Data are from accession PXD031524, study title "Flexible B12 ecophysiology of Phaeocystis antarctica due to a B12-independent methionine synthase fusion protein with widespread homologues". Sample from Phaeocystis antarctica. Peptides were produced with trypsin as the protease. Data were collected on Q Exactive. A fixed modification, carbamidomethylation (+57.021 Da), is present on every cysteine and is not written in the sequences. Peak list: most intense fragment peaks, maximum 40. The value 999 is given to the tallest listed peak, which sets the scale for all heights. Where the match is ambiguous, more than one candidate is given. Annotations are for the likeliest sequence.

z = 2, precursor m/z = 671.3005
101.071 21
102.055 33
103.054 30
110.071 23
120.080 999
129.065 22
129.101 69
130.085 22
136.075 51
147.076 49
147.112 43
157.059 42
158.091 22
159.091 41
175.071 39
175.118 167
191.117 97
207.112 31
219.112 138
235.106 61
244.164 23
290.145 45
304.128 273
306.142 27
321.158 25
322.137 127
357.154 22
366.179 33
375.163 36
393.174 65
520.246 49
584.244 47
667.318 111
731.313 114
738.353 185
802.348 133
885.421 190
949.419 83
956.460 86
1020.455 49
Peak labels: 175.118 y1, 290.145 y2, 584.244 y4, 731.313 y5, 802.348 y6, 949.419 y7, 1020.455 y8, 175.071 b2, 322.137 b3, 393.174 b4, 158.091 y1-NH3, 520.246 y4-CH4SO, 667.318 y5-CH4SO, 357.154 y5-H2O 2+, 738.353 y6-CH4SO, 885.421 y7-CH4SO, 956.460 y8-CH4SO, 157.059 b2-H2O, 304.128 b3-H2O, 375.163 b4-H2O, 147.076 a2, 191.117 int FA-CO, 207.112 int SF-CO, 219.112 int FA, 235.106 int SF, 306.142 int SFA, 366.179 int FAF, 120.080 imm. F
First choice: SSFAFAFFM[+15.9949]DR
Match confidence: 0.99
Modifications: oxidation on M9
Elemental formula: C63H84N14O17S
Monoisotopic mass: 1340.5860 Da
Mass error: +0.4 ppm
Bond coverage: 8 of 10
Protein: Tr-type G domain-containing protein (PANT1444_LOCUS10410, A0A7S0ELL7)
Protein positions: 53-63
Species: Phaeocystis antarctica
Neutral mass: 1340.586 Da